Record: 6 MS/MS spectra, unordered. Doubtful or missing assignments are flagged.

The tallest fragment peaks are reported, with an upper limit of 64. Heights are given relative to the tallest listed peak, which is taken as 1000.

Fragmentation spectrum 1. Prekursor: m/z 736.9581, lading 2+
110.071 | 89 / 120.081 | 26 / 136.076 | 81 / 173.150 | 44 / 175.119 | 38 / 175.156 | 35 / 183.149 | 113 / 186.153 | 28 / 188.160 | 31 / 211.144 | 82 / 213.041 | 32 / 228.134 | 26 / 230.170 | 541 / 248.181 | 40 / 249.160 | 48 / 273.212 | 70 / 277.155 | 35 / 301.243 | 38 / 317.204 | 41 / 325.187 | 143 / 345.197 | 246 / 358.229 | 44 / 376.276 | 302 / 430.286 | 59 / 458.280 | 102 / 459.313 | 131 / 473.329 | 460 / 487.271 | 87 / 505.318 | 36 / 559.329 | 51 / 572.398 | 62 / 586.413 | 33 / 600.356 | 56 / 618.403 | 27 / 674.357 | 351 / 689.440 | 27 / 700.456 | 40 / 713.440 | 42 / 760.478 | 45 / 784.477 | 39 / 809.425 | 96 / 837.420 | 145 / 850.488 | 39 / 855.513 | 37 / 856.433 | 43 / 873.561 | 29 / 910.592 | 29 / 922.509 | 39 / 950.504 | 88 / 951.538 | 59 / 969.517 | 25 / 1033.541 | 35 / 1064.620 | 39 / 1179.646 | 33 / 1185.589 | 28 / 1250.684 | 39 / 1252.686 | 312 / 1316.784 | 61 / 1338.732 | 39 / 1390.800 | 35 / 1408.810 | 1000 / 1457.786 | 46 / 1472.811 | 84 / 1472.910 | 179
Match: (+229.16)-QEILAALEK(+229.16) - strong, 90%
Protein match: Prosaposin (PSAP, P07602); Position in protein: 430-438; Order taken from the database: none
Fragment assignments:
110.071 | 89 unknown / 120.081 | 26 unknown / 136.076 | 81 unknown / 173.150 | 44 unknown / 175.119 | 38 unknown / 175.156 | 35 unknown / 183.149 | 113 unknown / 186.153 | 28 unknown / 188.160 | 31 unknown / 211.144 | 82 unknown / 213.041 | 32 unknown / 228.134 | 26 unknown / 230.170 | 541 tag ion / 248.181 | 40 unknown / 249.160 | 48 unknown / 273.212 | 70 unknown / 277.155 | 35 unknown / 301.243 | 38 unknown / 317.204 | 41 unknown / 325.187 | 143 unknown / 345.197 | 246 unknown / 358.229 | 44 b1 / 376.276 | 302 y1 / 430.286 | 59 unknown / 458.280 | 102 unknown / 459.313 | 131 unknown / 473.329 | 460 unknown / 487.271 | 87 b2 / 505.318 | 36 y2 / 559.329 | 51 unknown / 572.398 | 62 unknown / 586.413 | 33 unknown / 600.356 | 56 b3 / 618.403 | 27 y3 / 674.357 | 351 unknown / 689.440 | 27 y4 / 700.456 | 40 unknown / 713.440 | 42 b4 / 760.478 | 45 y5 / 784.477 | 39 b5 / 809.425 | 96 unknown / 837.420 | 145 unknown / 850.488 | 39 unknown / 855.513 | 37 b6 / 856.433 | 43 unknown / 873.561 | 29 y6 / 910.592 | 29 unknown / 922.509 | 39 unknown / 950.504 | 88 unknown / 951.538 | 59 unknown / 969.517 | 25 unknown / 1033.541 | 35 unknown / 1064.620 | 39 unknown / 1179.646 | 33 unknown / 1185.589 | 28 unknown / 1250.684 | 39 unknown / 1252.686 | 312 unknown / 1316.784 | 61 unknown / 1338.732 | 39 unknown / 1390.800 | 35 unknown / 1408.810 | 1000 unknown / 1457.786 | 46 unknown / 1472.811 | 84 unknown / 1472.910 | 179 p

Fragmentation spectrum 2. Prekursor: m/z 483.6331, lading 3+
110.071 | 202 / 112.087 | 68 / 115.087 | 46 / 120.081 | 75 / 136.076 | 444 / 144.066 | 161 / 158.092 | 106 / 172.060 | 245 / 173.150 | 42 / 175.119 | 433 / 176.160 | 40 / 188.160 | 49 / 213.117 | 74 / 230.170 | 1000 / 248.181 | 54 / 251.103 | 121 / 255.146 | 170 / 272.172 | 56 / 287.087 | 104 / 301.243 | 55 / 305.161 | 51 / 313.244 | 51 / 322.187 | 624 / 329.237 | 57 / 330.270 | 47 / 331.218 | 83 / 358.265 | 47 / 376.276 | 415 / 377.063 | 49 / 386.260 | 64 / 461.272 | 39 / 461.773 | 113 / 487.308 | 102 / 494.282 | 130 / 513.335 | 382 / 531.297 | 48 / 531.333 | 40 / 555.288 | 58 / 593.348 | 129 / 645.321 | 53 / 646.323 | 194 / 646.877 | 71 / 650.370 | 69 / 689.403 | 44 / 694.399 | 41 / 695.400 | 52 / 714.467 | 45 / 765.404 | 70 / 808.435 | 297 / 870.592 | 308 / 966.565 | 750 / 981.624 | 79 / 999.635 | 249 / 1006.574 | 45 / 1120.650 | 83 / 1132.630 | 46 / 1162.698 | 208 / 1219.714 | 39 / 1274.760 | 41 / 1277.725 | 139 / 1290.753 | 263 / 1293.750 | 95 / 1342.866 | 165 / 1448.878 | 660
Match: (+229.16)-VTTASVK(+229.16)ER - strong, 90%
Protein match: Stalled ribosome sensor GCN1 (GCN1, Q92616); Position in protein: 18-26; Order taken from the database: A4-S5, K7-E8
Fragment assignments:
110.071 | 202 unknown / 112.087 | 68 immonium R-NH3 / 115.087 | 46 unknown / 120.081 | 75 unknown / 136.076 | 444 unknown / 144.066 | 161 unknown / 158.092 | 106 y1-NH3 / 172.060 | 245 unknown / 173.150 | 42 unknown / 175.119 | 433 y1 / 176.160 | 40 unknown / 188.160 | 49 unknown / 213.117 | 74 unknown / 230.170 | 1000 tag ion / 248.181 | 54 unknown / 251.103 | 121 unknown / 255.146 | 170 unknown / 272.172 | 56 unknown / 287.087 | 104 unknown / 301.243 | 55 a1 / 305.161 | 51 unknown / 313.244 | 51 unknown / 322.187 | 624 unknown / 329.237 | 57 b1 / 330.270 | 47 unknown / 331.218 | 83 y3^2 / 358.265 | 47 unknown / 376.276 | 415 unknown / 377.063 | 49 unknown / 386.260 | 64 unknown / 461.272 | 39 unknown / 461.773 | 113 unknown / 487.308 | 102 unknown / 494.282 | 130 unknown / 513.335 | 382 unknown / 531.297 | 48 unknown / 531.333 | 40 b3 / 555.288 | 58 unknown / 593.348 | 129 unknown / 645.321 | 53 unknown / 646.323 | 194 unknown / 646.877 | 71 unknown / 650.370 | 69 unknown / 689.403 | 44 b5 / 694.399 | 41 unknown / 695.400 | 52 unknown / 714.467 | 45 unknown / 765.404 | 70 unknown / 808.435 | 297 unknown / 870.592 | 308 unknown / 966.565 | 750 unknown / 981.624 | 79 unknown / 999.635 | 249 unknown / 1006.574 | 45 unknown / 1120.650 | 83 y8 / 1132.630 | 46 unknown / 1162.698 | 208 unknown / 1219.714 | 39 unknown / 1274.760 | 41 b8 / 1277.725 | 139 unknown / 1290.753 | 263 unknown / 1293.750 | 95 unknown / 1342.866 | 165 unknown / 1448.878 | 660 p

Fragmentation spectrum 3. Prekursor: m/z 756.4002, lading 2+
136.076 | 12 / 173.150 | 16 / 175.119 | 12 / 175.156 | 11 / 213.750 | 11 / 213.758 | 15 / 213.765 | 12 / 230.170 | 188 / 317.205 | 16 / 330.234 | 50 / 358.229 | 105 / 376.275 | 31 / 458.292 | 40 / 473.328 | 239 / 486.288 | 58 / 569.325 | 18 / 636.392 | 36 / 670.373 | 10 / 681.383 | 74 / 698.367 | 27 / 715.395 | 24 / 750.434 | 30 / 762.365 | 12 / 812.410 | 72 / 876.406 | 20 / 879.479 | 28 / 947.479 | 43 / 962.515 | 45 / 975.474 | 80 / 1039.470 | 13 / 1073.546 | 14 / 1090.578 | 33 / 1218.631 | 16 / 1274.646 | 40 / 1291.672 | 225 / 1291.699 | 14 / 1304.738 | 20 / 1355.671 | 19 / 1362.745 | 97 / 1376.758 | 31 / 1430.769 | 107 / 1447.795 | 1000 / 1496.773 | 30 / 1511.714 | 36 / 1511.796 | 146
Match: (+229.16)-QQM(+15.99)ENYPK(+229.16) - very strong, 99%
Protein match: CD63 antigen (CD63, P08962); Position in protein: 121-128; Order taken from the database: none
Fragment assignments:
136.076 | 12 immonium Y / 173.150 | 16 unknown / 175.119 | 12 unknown / 175.156 | 11 unknown / 213.750 | 11 unknown / 213.758 | 15 unknown / 213.765 | 12 unknown / 230.170 | 188 tag ion / 317.205 | 16 unknown / 330.234 | 50 a1 / 358.229 | 105 b1 / 376.275 | 31 y1 / 458.292 | 40 a2 / 473.328 | 239 y2 / 486.288 | 58 b2 / 569.325 | 18 b3-CH4SO / 636.392 | 36 y3 / 670.373 | 10 unknown / 681.383 | 74 unknown / 698.367 | 27 b4-CH4SO / 715.395 | 24 unknown / 750.434 | 30 y4 / 762.365 | 12 b4 / 812.410 | 72 b5-CH4SO / 876.406 | 20 b5 / 879.479 | 28 y5 / 947.479 | 43 unknown / 962.515 | 45 y6-CH4SO / 975.474 | 80 b6-CH4SO / 1039.470 | 13 b6 / 1073.546 | 14 unknown / 1090.578 | 33 y7-CH4SO / 1218.631 | 16 unknown / 1274.646 | 40 unknown / 1291.672 | 225 unknown / 1291.699 | 14 unknown / 1304.738 | 20 unknown / 1355.671 | 19 unknown / 1362.745 | 97 unknown / 1376.758 | 31 unknown / 1430.769 | 107 unknown / 1447.795 | 1000 unknown / 1496.773 | 30 unknown / 1511.714 | 36 unknown / 1511.796 | 146 p

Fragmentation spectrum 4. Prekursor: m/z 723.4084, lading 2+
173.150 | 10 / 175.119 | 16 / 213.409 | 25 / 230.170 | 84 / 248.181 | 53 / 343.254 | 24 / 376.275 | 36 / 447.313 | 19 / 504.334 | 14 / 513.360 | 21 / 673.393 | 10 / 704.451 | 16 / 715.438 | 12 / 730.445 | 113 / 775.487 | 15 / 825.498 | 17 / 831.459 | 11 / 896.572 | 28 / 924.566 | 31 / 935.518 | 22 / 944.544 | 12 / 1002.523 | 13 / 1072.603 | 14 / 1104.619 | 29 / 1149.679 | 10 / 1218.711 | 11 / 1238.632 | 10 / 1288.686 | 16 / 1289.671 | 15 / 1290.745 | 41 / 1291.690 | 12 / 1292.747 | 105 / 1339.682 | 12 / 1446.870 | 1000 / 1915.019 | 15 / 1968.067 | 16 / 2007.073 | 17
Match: (+229.16)-TLQC(+57.02)ANIQLR - weak, 60%; alternatively (+229.16)-LSPSPTSQRSR selected as M+1 - very weak, 10%; alternatively something else - very weak, 30%
The evidence is split between these peptides.
Fragment assignments for the first candidate:
173.150 | 10 unknown / 175.119 | 16 y1 / 213.409 | 25 unknown / 230.170 | 84 tag ion / 248.181 | 53 unknown / 343.254 | 24 unknown / 376.275 | 36 unknown / 447.313 | 19 unknown / 504.334 | 14 unknown / 513.360 | 21 unknown / 673.393 | 10 unknown / 704.451 | 16 unknown / 715.438 | 12 unknown / 730.445 | 113 unknown / 775.487 | 15 unknown / 825.498 | 17 unknown / 831.459 | 11 unknown / 896.572 | 28 unknown / 924.566 | 31 unknown / 935.518 | 22 unknown / 944.544 | 12 unknown / 1002.523 | 13 y8 / 1072.603 | 14 unknown / 1104.619 | 29 unknown / 1149.679 | 10 unknown / 1218.711 | 11 unknown / 1238.632 | 10 unknown / 1288.686 | 16 unknown / 1289.671 | 15 unknown / 1290.745 | 41 unknown / 1291.690 | 12 unknown / 1292.747 | 105 unknown / 1339.682 | 12 unknown / 1446.870 | 1000 unknown / 1915.019 | 15 unknown / 1968.067 | 16 unknown / 2007.073 | 17 unknown

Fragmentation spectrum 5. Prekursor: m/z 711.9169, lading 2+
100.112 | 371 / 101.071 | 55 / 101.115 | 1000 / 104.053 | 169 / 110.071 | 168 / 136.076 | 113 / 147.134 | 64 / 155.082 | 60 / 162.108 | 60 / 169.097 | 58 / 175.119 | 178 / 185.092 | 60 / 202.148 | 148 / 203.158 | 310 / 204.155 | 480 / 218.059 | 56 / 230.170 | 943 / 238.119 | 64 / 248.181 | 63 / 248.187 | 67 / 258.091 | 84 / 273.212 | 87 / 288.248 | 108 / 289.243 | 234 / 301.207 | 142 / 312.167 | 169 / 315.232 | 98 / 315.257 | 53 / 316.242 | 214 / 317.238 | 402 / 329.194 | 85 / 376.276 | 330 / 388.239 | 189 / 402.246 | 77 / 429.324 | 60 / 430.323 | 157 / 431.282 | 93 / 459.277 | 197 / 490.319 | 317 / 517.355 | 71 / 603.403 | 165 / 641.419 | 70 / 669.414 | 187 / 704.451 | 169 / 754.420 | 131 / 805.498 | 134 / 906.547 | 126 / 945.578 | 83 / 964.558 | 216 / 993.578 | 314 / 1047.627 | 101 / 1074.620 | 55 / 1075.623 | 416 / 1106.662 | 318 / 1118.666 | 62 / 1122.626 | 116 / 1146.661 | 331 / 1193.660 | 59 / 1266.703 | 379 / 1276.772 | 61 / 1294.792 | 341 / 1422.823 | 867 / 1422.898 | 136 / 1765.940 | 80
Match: (+229.16)-ASAPLPGLSAPGR - strong, 90%
Protein match: Heat shock protein beta-6 (HSPB6, O14558); Position in protein: 15-27; Order taken from the database: P4-L5, P6-A10, P11-G12
Fragment assignments:
100.112 | 371 unknown / 101.071 | 55 unknown / 101.115 | 1000 unknown / 104.053 | 169 unknown / 110.071 | 168 unknown / 136.076 | 113 unknown / 147.134 | 64 unknown / 155.082 | 60 unknown / 162.108 | 60 unknown / 169.097 | 58 unknown / 175.119 | 178 y1 / 185.092 | 60 unknown / 202.148 | 148 unknown / 203.158 | 310 unknown / 204.155 | 480 unknown / 218.059 | 56 unknown / 230.170 | 943 tag ion / 238.119 | 64 unknown / 248.181 | 63 unknown / 248.187 | 67 unknown / 258.091 | 84 unknown / 273.212 | 87 a1 / 288.248 | 108 unknown / 289.243 | 234 unknown / 301.207 | 142 b1 / 312.167 | 169 y3-NH3 / 315.232 | 98 unknown / 315.257 | 53 unknown / 316.242 | 214 unknown / 317.238 | 402 unknown / 329.194 | 85 y3 / 376.276 | 330 unknown / 388.239 | 189 b2 / 402.246 | 77 unknown / 429.324 | 60 unknown / 430.323 | 157 unknown / 431.282 | 93 a3 / 459.277 | 197 b3 / 490.319 | 317 unknown / 517.355 | 71 unknown / 603.403 | 165 unknown / 641.419 | 70 a5 / 669.414 | 187 b5 / 704.451 | 169 unknown / 754.420 | 131 y8 / 805.498 | 134 unknown / 906.547 | 126 unknown / 945.578 | 83 unknown / 964.558 | 216 y10 / 993.578 | 314 unknown / 1047.627 | 101 unknown / 1074.620 | 55 unknown / 1075.623 | 416 unknown / 1106.662 | 318 unknown / 1118.666 | 62 unknown / 1122.626 | 116 y12 / 1146.661 | 331 unknown / 1193.660 | 59 unknown / 1266.703 | 379 unknown / 1276.772 | 61 unknown / 1294.792 | 341 unknown / 1422.823 | 867 p / 1422.898 | 136 unknown / 1765.940 | 80 unknown

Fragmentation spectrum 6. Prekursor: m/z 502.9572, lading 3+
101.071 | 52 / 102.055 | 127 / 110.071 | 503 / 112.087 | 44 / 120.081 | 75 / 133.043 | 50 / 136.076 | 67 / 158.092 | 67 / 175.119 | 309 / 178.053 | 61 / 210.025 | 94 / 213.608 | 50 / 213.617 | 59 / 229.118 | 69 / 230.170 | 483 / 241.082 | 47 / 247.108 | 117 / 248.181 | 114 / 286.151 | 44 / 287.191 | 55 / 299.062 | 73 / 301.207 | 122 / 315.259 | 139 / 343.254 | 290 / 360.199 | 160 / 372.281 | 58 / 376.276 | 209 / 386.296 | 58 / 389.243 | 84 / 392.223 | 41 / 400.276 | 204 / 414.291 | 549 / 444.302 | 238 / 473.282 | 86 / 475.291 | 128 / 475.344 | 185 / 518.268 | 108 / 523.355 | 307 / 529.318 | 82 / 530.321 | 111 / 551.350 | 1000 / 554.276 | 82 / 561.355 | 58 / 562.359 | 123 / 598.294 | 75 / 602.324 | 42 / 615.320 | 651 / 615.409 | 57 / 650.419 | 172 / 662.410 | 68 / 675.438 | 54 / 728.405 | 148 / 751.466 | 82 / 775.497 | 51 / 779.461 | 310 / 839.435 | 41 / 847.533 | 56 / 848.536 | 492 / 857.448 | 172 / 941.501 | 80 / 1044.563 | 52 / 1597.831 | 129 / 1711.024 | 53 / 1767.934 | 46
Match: (+229.16)-ALHVELPSQQR - very strong, 99%
Protein match: UV radiation resistance-associated gene protein (UVRAG, Q9P2Y5); Position in protein: 30-40; Order taken from the database: S8-Q10
Fragment assignments:
101.071 | 52 immonium Q / 102.055 | 127 immonium E / 110.071 | 503 immonium H / 112.087 | 44 immonium R-NH3 / 120.081 | 75 unknown / 133.043 | 50 unknown / 136.076 | 67 unknown / 158.092 | 67 y1-NH3 / 175.119 | 309 y1 / 178.053 | 61 unknown / 210.025 | 94 unknown / 213.608 | 50 unknown / 213.617 | 59 unknown / 229.118 | 69 internal VE / 230.170 | 483 tag ion / 241.082 | 47 unknown / 247.108 | 117 unknown / 248.181 | 114 unknown / 286.151 | 44 y2-NH3 / 287.191 | 55 unknown / 299.062 | 73 unknown / 301.207 | 122 b1 / 315.259 | 139 unknown / 343.254 | 290 unknown / 360.199 | 160 unknown / 372.281 | 58 unknown / 376.276 | 209 unknown / 386.296 | 58 a2 / 389.243 | 84 unknown / 392.223 | 41 unknown / 400.276 | 204 unknown / 414.291 | 549 b2 / 444.302 | 238 unknown / 473.282 | 86 unknown / 475.291 | 128 unknown / 475.344 | 185 unknown / 518.268 | 108 y4 / 523.355 | 307 a3 / 529.318 | 82 unknown / 530.321 | 111 unknown / 551.350 | 1000 b3 / 554.276 | 82 unknown / 561.355 | 58 unknown / 562.359 | 123 unknown / 598.294 | 75 y5-NH3 / 602.324 | 42 unknown / 615.320 | 651 y5 / 615.409 | 57 unknown / 650.419 | 172 b4 / 662.410 | 68 unknown / 675.438 | 54 unknown / 728.405 | 148 y6 / 751.466 | 82 a5 / 775.497 | 51 unknown / 779.461 | 310 b5 / 839.435 | 41 y7-H2O / 847.533 | 56 unknown / 848.536 | 492 unknown / 857.448 | 172 y7 / 941.501 | 80 unknown / 1044.563 | 52 unknown / 1597.831 | 129 unknown / 1711.024 | 53 unknown / 1767.934 | 46 unknown

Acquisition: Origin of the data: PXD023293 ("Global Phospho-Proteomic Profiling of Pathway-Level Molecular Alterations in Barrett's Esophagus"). Taxon: Homo sapiens. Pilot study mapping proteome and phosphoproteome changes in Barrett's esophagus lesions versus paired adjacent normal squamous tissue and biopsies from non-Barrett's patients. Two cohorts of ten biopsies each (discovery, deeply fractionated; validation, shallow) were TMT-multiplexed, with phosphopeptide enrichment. The protease used was trypsin. The spectra were recorded on Q Exactive HF-X. Peaks come from MaxQuant's processed lists, in which most multiply charged fragments are given as 1+.